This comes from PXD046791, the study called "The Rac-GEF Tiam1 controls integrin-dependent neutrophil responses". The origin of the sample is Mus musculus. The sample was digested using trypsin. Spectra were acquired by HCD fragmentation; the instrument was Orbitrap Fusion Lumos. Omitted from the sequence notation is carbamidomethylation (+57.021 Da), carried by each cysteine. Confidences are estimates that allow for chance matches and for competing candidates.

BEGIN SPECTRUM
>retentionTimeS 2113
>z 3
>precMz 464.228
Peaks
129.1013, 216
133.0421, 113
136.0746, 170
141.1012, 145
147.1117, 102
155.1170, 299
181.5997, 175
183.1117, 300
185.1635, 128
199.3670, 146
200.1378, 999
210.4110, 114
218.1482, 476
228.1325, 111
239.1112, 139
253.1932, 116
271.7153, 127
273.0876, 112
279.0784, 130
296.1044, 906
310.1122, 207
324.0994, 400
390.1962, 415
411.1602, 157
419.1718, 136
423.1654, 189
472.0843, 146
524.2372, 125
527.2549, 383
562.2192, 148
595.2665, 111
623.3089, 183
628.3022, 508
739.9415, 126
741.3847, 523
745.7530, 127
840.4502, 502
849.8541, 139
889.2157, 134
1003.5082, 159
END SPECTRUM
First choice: NICYVITHGDAK
Assignment confidence: confident, 99%
Mods: only the fixed ones | Molecular formula: C60H95N17O19S | Monoisotopic mass: 1389.6711 Da | Share of listed intensity explained: 68% | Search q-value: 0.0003 | Measured neutral mass: 1389.662 Da | Stretches of unproven order: N1-I2, G9-D10
Ions assigned: {"y1 +K": 147.1117, "y2 +A": 218.1482, "y4 +GD": 390.1962, "y5 +H": 527.2549, "y6 +T": 628.3022, "y7 +I": 741.3847, "y8 +V": 840.4502, "y9 +Y": 1003.5082, "b2 +NI": 228.1325, "y1-H2O": 129.1013, "a2": 200.1378, "int(TH)": 239.1112, "int(CY-CO)": 296.1044, "int(HGD)": 310.1122, "int(CY)": 324.0994, "int(THGD)": 411.1602, "int(CYV)": 423.1654, "imm C(cam)": 133.0421, "imm Y": 136.0746}